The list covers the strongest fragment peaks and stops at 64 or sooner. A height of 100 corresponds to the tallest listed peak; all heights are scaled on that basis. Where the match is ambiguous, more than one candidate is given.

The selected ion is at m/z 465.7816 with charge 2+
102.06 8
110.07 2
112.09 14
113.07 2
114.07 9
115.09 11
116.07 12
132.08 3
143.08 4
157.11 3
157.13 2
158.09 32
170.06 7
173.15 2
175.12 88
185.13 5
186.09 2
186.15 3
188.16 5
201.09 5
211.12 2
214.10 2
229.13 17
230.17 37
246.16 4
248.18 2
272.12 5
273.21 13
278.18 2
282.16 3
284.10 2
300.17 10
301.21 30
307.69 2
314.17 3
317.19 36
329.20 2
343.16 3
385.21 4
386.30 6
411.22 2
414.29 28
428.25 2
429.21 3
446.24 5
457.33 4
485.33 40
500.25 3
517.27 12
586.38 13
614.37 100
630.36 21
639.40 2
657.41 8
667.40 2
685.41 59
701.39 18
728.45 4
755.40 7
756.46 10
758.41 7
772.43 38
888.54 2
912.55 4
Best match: (tmt)-ALAEAAR
Match confidence: 0.99
Mods: a TMT 6/10/11-plex tag on the N-terminus; Chemical formula: C37[13C]4H72N11[15N]O12; Calculated monoisotopic mass: 929.5497 Da; Precursor error: -1.2 ppm; Explained intensity: 80%; Backbone bonds with an ion: 6 of 6; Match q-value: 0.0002; Protein: Large ribosomal subunit protein uL18 (rplR, Q99S37); Taxon: Staphylococcus aureus
Peak assignments: 175.12 (y1), 246.16 (y2), 317.19 (y3), 446.24 (y4), 517.27 (y5), 630.36 (y6), 301.21 (b1), 414.29 (b2), 485.33 (b3), 614.37 (b4), 685.41 (b5), 157.11 (y1-H2O), 158.09 (y1-NH3), 229.13 (y2-NH3), 300.17 (y3-NH3), 429.21 (y4-NH3), 500.25 (y5-NH3), 667.40 (b5-H2O), 273.21 (a1), 386.30 (a2), 457.33 (a3), 586.38 (a4), 657.41 (a5), 115.09 (internal AA-CO), 143.08 (internal AA), 157.13 (internal LA-CO), 185.13 (internal LA), 201.09 (internal AE), 272.12 (internal AEA), 314.17 (internal LAE), 343.16 (internal AEAA), 385.21 (internal LAEA), 102.06 (E immonium), 112.09 (R-NH3 immonium), 230.17 (whole tag)

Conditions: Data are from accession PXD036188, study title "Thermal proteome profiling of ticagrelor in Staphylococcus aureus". The sample was taken from Staphylococcus aureus. Sample conditions: tmt mix: ticagrelor doses and temperatures (2D thermal proteome profiling). Protein digestion was performed with trypsin. The peptides were measured on Q Exactive.